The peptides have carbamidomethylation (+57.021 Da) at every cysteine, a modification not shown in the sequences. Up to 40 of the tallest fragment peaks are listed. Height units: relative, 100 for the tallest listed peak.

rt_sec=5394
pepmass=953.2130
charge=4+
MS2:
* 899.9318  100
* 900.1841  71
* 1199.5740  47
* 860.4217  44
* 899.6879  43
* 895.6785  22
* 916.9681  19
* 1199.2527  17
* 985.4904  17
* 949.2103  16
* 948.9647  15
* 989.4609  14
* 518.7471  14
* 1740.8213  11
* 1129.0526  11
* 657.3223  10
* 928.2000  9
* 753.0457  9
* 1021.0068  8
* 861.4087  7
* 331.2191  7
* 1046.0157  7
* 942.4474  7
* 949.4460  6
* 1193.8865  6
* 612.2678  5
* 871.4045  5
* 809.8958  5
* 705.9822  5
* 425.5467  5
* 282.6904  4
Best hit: TLPNQESREPESSVSQAHITVAPTVDECSTLDRR (about even, 60%)
Observed mass: 3808.823 Da
Assignments: 331.22 = y2 | 518.75 = y8 2+ | 657.32 = y17 3+ | 809.90 = y14 2+ | 860.42 = y15 2+ | 916.97 = y16 2+ | 948.96 = precursor-NH3 4+ | 949.21 = precursor-NH3 4+ isotope | 985.49 = y17 2+ | 989.46 = b18 2+ | 1021.01 = y18 2+ | 1046.02 = b19 2+ | 1199.25 = y32 3+ | 1740.82 = y31-H2O 2+

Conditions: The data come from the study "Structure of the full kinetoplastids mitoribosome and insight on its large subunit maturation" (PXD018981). Organisms in this study: Leishmania tarentolae and Trypanosoma cruzi cruzi. Protein cleavage by trypsin. Mass spectrometer: Q Exactive.